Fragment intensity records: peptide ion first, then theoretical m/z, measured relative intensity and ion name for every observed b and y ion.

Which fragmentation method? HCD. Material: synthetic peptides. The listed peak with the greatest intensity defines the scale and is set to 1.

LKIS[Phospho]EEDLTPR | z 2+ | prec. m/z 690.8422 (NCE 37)
486.3035 | 1.000 = y4
242.1863 | 0.790 = b2
272.1717 | 0.480 = y2
601.3304 | 0.400 = y5
175.1190 | 0.370 = y1
730.3730 | 0.370 = y6
859.4156 | 0.350 = y7
355.2704 | 0.290 = b3
373.2194 | 0.230 = y3
1026.4139 | 0.120 = y8

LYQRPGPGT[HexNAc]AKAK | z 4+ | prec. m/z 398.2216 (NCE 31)
218.1499 | 1.000 = y2
147.1128 | 0.420 = y1
277.1547 | 0.280 = b2
346.2449 | 0.240 = y3
715.3886 | 0.210 = b6
561.3143 | 0.190 = b4
417.2820 | 0.130 = y4
281.1608 | 0.060 = b4++
438.2453 | 0.050 = y7++
358.1979 | 0.030 = b6++
406.7243 | 0.030 = b7++

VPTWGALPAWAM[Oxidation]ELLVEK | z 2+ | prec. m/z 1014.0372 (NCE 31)
1302.6763 | 1.000 = y11
725.3981 | 0.726 = b7
197.1284 | 0.644 = b2
612.3140 | 0.589 = b6
298.1761 | 0.521 = b3
375.2238 | 0.438 = y3
276.1554 | 0.356 = y2
488.3079 | 0.343 = y4
541.2769 | 0.315 = b5
865.4528 | 0.315 = y15++
147.1128 | 0.274 = y1
893.4880 | 0.219 = b9
484.2554 | 0.205 = b4
601.3920 | 0.192 = y5
1079.5673 | 0.192 = b10
1134.5863 | 0.178 = y9
730.4345 | 0.164 = y6
877.4699 | 0.164 = y7
948.5070 | 0.164 = y8
651.8417 | 0.096 = y11++
1543.8188 | 0.096 = y14
708.3838 | 0.082 = y12++
1415.7603 | 0.082 = y12
964.5029 | 0.068 = y17++
1150.6044 | 0.068 = b11

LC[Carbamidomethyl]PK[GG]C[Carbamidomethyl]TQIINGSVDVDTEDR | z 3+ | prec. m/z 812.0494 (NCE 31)
1206.5233 | 1.000 = y11
274.1220 | 0.970 = b2
849.3585 | 0.870 = y7
1092.4803 | 0.740 = y10
1081.0132 | 0.730 = y18++
734.3315 | 0.530 = y6
948.4269 | 0.430 = y8
520.2361 | 0.410 = y4
1319.6074 | 0.390 = y12
635.2631 | 0.360 = y5
1035.4589 | 0.350 = y9
175.1190 | 0.270 = y1
501.7284 | 0.250 = b7++
1002.4495 | 0.210 = b7
1115.5336 | 0.210 = b8
558.2704 | 0.190 = b8++
1073.0012 | 0.170 = b18++
290.1459 | 0.090 = y2
1432.6914 | 0.090 = y13
874.3910 | 0.060 = b6

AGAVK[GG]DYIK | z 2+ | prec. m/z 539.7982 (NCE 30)
780.4250 | 1.000 = y5
147.1128 | 0.420 = y1
879.4935 | 0.410 = y6
475.7689 | 0.380 = y7++
440.2504 | 0.370 = y6++
200.1030 | 0.310 = b3
504.2797 | 0.260 = y8++
538.2871 | 0.260 = y4
950.5306 | 0.180 = y7
129.0659 | 0.150 = b2
1007.5520 | 0.150 = y8
423.2602 | 0.130 = y3
260.1969 | 0.090 = y2
932.4836 | 0.090 = b8
819.3995 | 0.070 = b7
299.1714 | 0.060 = b4
541.3093 | 0.060 = b5
390.7162 | 0.040 = y5++
656.3362 | 0.040 = b6

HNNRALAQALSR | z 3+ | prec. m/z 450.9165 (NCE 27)
607.3416 | 1.000 = y11++
550.3202 | 0.241 = y10++
446.2722 | 0.172 = y4
453.2386 | 0.172 = b8++
353.6908 | 0.103 = b6++
389.2094 | 0.103 = b7++
488.7572 | 0.103 = b9++
574.3307 | 0.103 = y5
645.3679 | 0.103 = y6
252.1091 | 0.069 = b2
375.2350 | 0.069 = y3
175.1190 | 0.034 = y1
297.1488 | 0.034 = b5++

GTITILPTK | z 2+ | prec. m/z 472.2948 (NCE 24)
672.4291 | 1.000 = y6
571.3813 | 0.380 = y5
345.2133 | 0.310 = y3
785.5131 | 0.300 = y7
393.2602 | 0.290 = y7++
458.2973 | 0.270 = y4
159.0764 | 0.120 = b2
373.2082 | 0.110 = b4
147.1128 | 0.030 = y1
272.1605 | 0.030 = b3
486.2922 | 0.030 = b5
248.1605 | 0.010 = y2
336.7182 | 0.010 = y6++
443.7840 | 0.010 = y8++
599.3763 | 0.010 = b6